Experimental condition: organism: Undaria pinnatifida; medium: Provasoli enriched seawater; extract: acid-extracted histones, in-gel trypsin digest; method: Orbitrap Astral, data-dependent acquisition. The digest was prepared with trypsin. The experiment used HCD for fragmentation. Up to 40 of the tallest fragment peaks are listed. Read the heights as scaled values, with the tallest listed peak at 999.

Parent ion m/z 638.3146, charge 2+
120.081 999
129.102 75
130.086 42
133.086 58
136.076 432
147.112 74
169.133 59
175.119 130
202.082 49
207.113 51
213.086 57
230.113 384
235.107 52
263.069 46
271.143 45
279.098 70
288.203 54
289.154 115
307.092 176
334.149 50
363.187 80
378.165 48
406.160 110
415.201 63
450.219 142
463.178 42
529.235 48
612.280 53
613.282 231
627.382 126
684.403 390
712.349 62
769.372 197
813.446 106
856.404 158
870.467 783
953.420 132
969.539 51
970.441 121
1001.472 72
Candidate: [Formyl]-DYVGEGPEILR (strong, 85%); something else (very weak, 15%)
Modifications: formylation on the N-terminus
Precursor error: +0.3 ppm
Share of listed intensity explained: 42%
Bonds covered: 7 of 10
Observed mass: 1274.615 Da
Marked peaks:
120.081 999 ?
129.102 75 ?
130.086 42 ?
133.086 58 ?
136.076 432 immonium Y
147.112 74 ?
169.133 59 ?
175.119 130 y1
202.082 49 ?
207.113 51 ?
213.086 57 ?
230.113 384 ?
235.107 52 ?
263.069 46 ?
271.143 45 ?
279.098 70 a2
288.203 54 y2
289.154 115 ?
307.092 176 b2
334.149 50 ?
363.187 80 ?
378.165 48 a3
406.160 110 b3
415.201 63 ?
450.219 142 ?
463.178 42 b4
529.235 48 ?
612.280 53 ?
613.282 231 ?
627.382 126 y5
684.403 390 y6
712.349 62 ?
769.372 197 ?
813.446 106 y7
856.404 158 ?
870.467 783 y8
953.420 132 ?
969.539 51 y9
970.441 121 ?
1001.472 72 ?